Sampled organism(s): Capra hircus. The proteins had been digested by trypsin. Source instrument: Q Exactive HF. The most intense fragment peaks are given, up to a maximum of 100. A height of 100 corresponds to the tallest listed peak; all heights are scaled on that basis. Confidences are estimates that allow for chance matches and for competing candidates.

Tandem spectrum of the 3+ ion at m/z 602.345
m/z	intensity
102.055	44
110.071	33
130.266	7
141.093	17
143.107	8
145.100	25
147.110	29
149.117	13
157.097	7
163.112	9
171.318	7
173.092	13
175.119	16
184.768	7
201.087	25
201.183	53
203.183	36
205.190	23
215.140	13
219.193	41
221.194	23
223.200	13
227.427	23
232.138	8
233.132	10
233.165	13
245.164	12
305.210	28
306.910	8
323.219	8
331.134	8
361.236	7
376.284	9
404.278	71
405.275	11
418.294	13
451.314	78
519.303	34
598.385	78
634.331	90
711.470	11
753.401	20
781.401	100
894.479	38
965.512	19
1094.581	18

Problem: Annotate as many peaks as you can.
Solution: 102.055 -> immonium E | 173.092 -> internal AE-CO | 201.087 -> internal AE | 305.210 -> intact tag | 376.284 -> a1+ | 404.278 -> b1+ | 451.314 -> y1+ | 519.303 -> b2+ | 598.385 -> y2+ | 634.331 -> b3+ | 711.470 -> y3+ | 753.401 -> a4+ | 781.401 -> b4+ | 894.479 -> b5+ | 965.512 -> b6+ | 1094.581 -> b7+

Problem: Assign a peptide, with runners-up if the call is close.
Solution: [+304.2054]-VN[+0.9840]DFLAEIFK[+304.2054] [almost certain]

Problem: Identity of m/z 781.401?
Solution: The peak at m/z 781.401 is the ion b4+, which here means the first 4 residues (VNDF), charge 1+.